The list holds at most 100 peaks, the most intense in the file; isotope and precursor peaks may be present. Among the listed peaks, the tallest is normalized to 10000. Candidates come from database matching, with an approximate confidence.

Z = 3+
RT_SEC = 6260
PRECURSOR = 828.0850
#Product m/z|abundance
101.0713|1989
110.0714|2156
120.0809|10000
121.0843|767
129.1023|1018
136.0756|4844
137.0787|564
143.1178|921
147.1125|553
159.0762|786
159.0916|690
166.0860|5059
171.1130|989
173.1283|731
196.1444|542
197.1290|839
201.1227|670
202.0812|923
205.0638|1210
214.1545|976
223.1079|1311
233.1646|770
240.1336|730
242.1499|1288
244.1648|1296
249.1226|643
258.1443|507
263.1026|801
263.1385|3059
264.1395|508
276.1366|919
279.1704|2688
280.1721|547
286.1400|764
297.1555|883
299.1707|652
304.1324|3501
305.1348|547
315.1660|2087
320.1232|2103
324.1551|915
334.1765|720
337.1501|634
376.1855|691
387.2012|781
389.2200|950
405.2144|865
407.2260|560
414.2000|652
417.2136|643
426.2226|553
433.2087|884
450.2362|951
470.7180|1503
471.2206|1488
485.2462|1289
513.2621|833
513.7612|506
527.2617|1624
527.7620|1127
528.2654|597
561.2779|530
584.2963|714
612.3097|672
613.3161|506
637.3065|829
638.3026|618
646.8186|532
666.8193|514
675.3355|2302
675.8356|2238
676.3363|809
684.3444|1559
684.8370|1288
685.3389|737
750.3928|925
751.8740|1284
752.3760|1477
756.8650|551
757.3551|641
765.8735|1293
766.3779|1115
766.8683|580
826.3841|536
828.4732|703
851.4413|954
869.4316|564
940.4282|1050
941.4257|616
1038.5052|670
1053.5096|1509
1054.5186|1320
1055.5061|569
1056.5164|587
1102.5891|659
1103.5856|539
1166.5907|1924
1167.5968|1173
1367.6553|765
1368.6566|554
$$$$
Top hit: M[+15.9949]GVLSNHANLLGSGYLFDGLQLF - 99%
Formula: C113H172N28O33S
Precursor mass error: -1.2 ppm
Cleavages seen: 13 of 22
Source protein: Protein piwi (piwi, Q9VKM1)
Position in protein: 132-154
Protein's organism: Drosophila melanogaster
Measured neutral mass: 2481.233 Da
Peptide ends: one end was not made by the enzyme
Peak assignments:
101.0713 → Q immonium
110.0714 → H immonium
120.0809 → F immonium
121.0843 → F immonium isotope
136.0756 → Y immonium
137.0787 → Y immonium isotope
143.1178 → internal LG-CO
166.0860 → y1+
171.1130 → internal LG
173.1283 → internal LS-CO
201.1227 → internal LS
202.0812 → internal SN
205.0638 → b2+
214.1545 → internal LQ-CO
240.1336 → b3-CH4SO+
242.1499 → internal LQ
258.1443 → internal LGS
263.1026 → internal FD
276.1366 → a3+
279.1704 → y2+
280.1721 → y2+ isotope
286.1400 → internal DGL
297.1555 → internal LSN-H2O
299.1707 → internal ANL
304.1324 → b3+
305.1348 → b3+ isotope
315.1660 → internal LSN
320.1232 → internal FDG
334.1765 → internal GYL
376.1855 → internal LFD
389.2200 → y3-H2O+
407.2260 → y3+
414.2000 → internal DGLQ
417.2136 → b4+
433.2087 → internal LFDG
470.7180 → b9++
471.2206 → b9++ isotope
527.2617 → b10++
527.7620 → b10++ isotope
528.2654 → b10++ 2nd isotope
612.3097 → b12++
646.8186 → b13-H2O++
675.3355 → y6-NH3+
676.3363 → y6-NH3+ isotope
684.3444 → b14++
756.8650 → b15-H2O++
757.3551 → b15-NH3++
765.8735 → b15++
766.3779 → b15++ isotope
826.3841 → b8+
940.4282 → b9+
941.4257 → b9+ isotope
1038.5052 → b20++
1053.5096 → b10+
1054.5186 → b10+ isotope
1166.5907 → b11+
1167.5968 → b11+ isotope
1367.6553 → b14+
1368.6566 → b14+ isotope

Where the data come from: Source species: Drosophila melanogaster. The proteins had been digested by trypsin. The fragmentation method was HCD, and the measurements were made on Q Exactive.